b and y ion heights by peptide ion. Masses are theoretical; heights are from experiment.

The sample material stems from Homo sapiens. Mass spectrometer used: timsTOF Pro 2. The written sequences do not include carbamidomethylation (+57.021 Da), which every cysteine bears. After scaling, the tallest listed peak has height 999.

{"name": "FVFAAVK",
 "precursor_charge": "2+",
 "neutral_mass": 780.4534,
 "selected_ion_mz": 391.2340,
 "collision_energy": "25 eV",
 "msms": [[246.181,653,"y(2)"],[247.144,733,"b(2)"],[317.218,546,"y(3)"],[388.255,453,"y(4)"],[394.213,413,"b(3)"],[465.250,533,"b(4)"],[535.324,773,"y(5)"],[634.392,999,"y(6)"]]}

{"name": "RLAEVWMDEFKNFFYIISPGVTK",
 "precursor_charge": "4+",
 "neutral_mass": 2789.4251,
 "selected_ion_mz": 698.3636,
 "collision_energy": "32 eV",
 "msms": [[248.160,76,"y(2)"],[347.229,73,"y(3)"],[404.250,105,"y(4)"],[443.734,32,"b(7)²⁺"],[470.272,152,"b(4)"],[489.287,38,"y(9)²⁺"],[501.303,999,"y(5)"],[565.769,120,"b(9)²⁺"],[569.341,377,"b(5)"],[588.335,219,"y(6)"],[701.419,314,"y(7)"],[703.350,95,"b(11)²⁺"],[755.420,171,"b(6)"],[760.372,79,"b(12)²⁺"],[814.503,127,"y(8)"],[833.906,136,"b(13)²⁺"],[886.460,174,"b(7)"],[907.440,212,"b(14)²⁺"],[977.567,35,"y(9)"],[988.972,82,"b(15)²⁺"],[1001.487,32,"b(8)"],[1045.514,187,"b(16)²⁺"],[1130.530,140,"b(9)"],[1277.598,32,"b(10)"],[1405.693,32,"b(11)"],[1519.736,35,"b(12)"],[1666.805,130,"b(13)"]]}

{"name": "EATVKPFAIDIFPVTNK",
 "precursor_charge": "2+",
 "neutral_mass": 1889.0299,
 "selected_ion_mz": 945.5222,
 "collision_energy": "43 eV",
 "msms": [[261.156,293,"y(2)"],[302.135,513,"b(3)"],[362.203,253,"y(3)"],[401.203,313,"b(4)"],[529.298,80,"b(5)"],[558.325,999,"y(5)"],[626.351,67,"b(6)"],[705.393,153,"y(6)"],[773.419,526,"b(7)"],[818.477,346,"y(7)"],[844.456,67,"b(8)"],[933.504,380,"y(8)"],[1046.588,293,"y(9)"],[1072.567,67,"b(10)"],[1185.651,67,"b(11)"],[1332.720,160,"b(12)"],[1361.746,320,"y(12)"],[1489.841,67,"y(13)"],[1629.889,173,"b(15)"]]}

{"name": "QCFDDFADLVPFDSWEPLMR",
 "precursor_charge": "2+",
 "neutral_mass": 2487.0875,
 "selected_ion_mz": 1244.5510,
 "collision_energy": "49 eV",
 "msms": [[289.096,333,"b(2)"],[436.165,416,"b(3)"],[516.296,583,"y(4)"],[551.192,240,"b(4)"],[645.339,204,"y(5)"],[666.219,268,"b(5)"],[813.287,92,"b(6)"],[831.418,102,"y(6)"],[884.324,462,"b(7)"],[918.450,222,"y(7)"],[999.351,102,"b(8)"],[1033.477,416,"y(8)"],[1112.435,250,"b(9)"],[1211.504,509,"b(10)"],[1277.598,999,"y(10)"],[1376.667,333,"y(11)"],[1489.751,213,"y(12)"],[1570.652,92,"b(13)"],[1604.778,204,"y(13)"]]}

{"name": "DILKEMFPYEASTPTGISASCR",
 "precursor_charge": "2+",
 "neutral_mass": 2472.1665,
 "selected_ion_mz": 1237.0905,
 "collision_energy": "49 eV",
 "msms": [[422.182,865,"y(3)"],[470.297,164,"b(4)"],[580.251,164,"y(5)"],[599.340,298,"b(5)"],[730.380,999,"b(6)"],[1049.504,447,"y(10)"],[1136.536,149,"y(11)"],[1137.565,611,"b(9)"],[1207.574,149,"y(12)"],[1266.608,626,"b(10)"],[1337.645,149,"b(11)"],[1596.732,194,"y(15)"]]}

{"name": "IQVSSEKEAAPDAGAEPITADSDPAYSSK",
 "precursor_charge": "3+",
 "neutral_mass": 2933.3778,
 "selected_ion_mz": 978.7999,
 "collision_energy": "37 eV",
 "msms": [[242.150,358,"b(2)"],[321.177,298,"y(3)"],[341.218,515,"b(3)"],[484.240,179,"y(4)"],[485.212,89,"y(9)²⁺"],[571.254,343,"y(11)²⁺"],[628.312,336,"b(12)²⁺"],[644.325,75,"b(6)"],[652.330,403,"y(6)"],[663.830,201,"b(13)²⁺"],[676.322,999,"y(13)²⁺"],[692.341,82,"b(14)²⁺"],[727.860,239,"b(15)²⁺"],[740.844,343,"y(14)²⁺"],[767.357,75,"y(7)"],[772.420,336,"b(7)"],[792.381,365,"b(16)²⁺"],[840.392,276,"y(17)²⁺"],[840.907,82,"b(17)²⁺"],[854.389,492,"y(8)"],[946.431,97,"y(19)²⁺"],[947.973,462,"b(19)²⁺"],[969.416,82,"y(9)"],[972.500,179,"b(9)"],[981.950,179,"y(20)²⁺"],[983.492,186,"b(20)²⁺"],[1040.453,298,"y(10)"],[1043.537,738,"b(10)"],[1141.501,75,"y(11)"],[1142.035,261,"b(23)²⁺"],[1226.080,313,"b(25)²⁺"],[1254.585,358,"y(12)"],[1255.616,89,"b(12)"],[1297.591,75,"y(26)²⁺"],[1307.611,365,"b(26)²⁺"],[1326.654,75,"b(13)"],[1347.125,350,"y(27)²⁺"],[1351.638,686,"y(13)"],[1454.712,194,"b(15)"],[1583.755,209,"b(16)"],[1608.739,171,"y(16)"]]}

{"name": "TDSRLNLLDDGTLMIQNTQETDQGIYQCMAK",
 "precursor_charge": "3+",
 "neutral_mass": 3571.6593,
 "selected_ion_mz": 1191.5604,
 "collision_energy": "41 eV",
 "msms": [[349.190,896,"y(3)"],[509.221,426,"y(4)"],[637.280,602,"y(5)"],[773.383,529,"b(14)²⁺"],[786.345,500,"y(13)²⁺"],[800.343,558,"y(6)"],[800.426,147,"b(7)"],[893.890,573,"y(15)²⁺"],[913.510,500,"b(8)"],[957.920,558,"y(16)²⁺"],[970.448,602,"y(8)"],[1001.499,176,"b(18)²⁺"],[1065.528,323,"b(19)²⁺"],[1098.507,176,"y(9)"],[1130.050,808,"b(20)²⁺"],[1136.524,999,"y(19)²⁺"],[1143.564,353,"b(10)"],[1180.574,294,"b(21)²⁺"],[1215.559,147,"y(21)²⁺"],[1314.582,323,"y(11)"],[1330.585,176,"y(23)²⁺"],[1387.128,543,"y(24)²⁺"],[1387.169,426,"b(25)²⁺"],[1414.717,206,"b(13)"],[1443.624,602,"y(12)"],[1571.683,500,"y(13)"],[1658.842,367,"b(15)"],[1672.731,162,"y(14)"]]}

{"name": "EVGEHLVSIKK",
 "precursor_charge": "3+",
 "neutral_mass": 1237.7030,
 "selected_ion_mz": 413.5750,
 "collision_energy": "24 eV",
 "msms": [[275.208,494,"y(2)"],[286.140,494,"b(3)"],[388.292,230,"y(3)"],[412.771,999,"y(7)²⁺"],[475.324,889,"y(4)"],[505.803,933,"y(9)²⁺"],[555.338,615,"y(10)²⁺"],[574.392,439,"y(5)"],[687.476,110,"y(6)"],[824.535,121,"y(7)"]]}

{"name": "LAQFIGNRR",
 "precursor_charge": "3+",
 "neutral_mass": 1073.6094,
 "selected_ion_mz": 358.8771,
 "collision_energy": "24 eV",
 "msms": [[251.646,999,"y(4)²⁺"],[308.188,753,"y(5)²⁺"],[381.722,164,"y(6)²⁺"],[445.263,459,"y(3)"],[445.751,786,"y(7)²⁺"],[481.270,688,"y(8)²⁺"],[502.284,999,"y(4)"],[573.340,704,"b(5)"],[615.369,884,"y(5)"]]}

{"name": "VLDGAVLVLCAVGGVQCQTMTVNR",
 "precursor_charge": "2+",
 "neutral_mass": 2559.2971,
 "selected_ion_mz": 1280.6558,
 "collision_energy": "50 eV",
 "msms": [[289.162,166,"y(2)"],[388.230,183,"y(3)"],[456.245,999,"b(5)"],[489.278,166,"y(4)"],[555.314,416,"b(6)"],[620.318,433,"y(5)"],[721.366,450,"y(6)"],[767.466,849,"b(8)"],[849.425,216,"y(7)"],[880.550,233,"b(9)"],[1009.455,166,"y(8)"],[1040.581,183,"b(10)"],[1111.618,400,"b(11)"],[1137.514,816,"y(9)"],[1210.686,599,"b(12)"],[1236.582,599,"y(10)"],[1350.625,716,"y(12)"],[1449.694,350,"y(13)"],[1520.731,166,"y(14)"]]}

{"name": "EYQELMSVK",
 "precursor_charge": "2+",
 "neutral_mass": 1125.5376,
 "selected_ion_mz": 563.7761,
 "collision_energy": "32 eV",
 "msms": [[293.113,100,"b(2)"],[333.213,699,"y(3)"],[421.172,639,"b(3)"],[464.254,999,"y(4)"],[577.338,679,"y(5)"],[663.298,100,"b(5)"],[706.380,609,"y(6)"],[834.439,539,"y(7)"],[997.502,300,"y(8)"]]}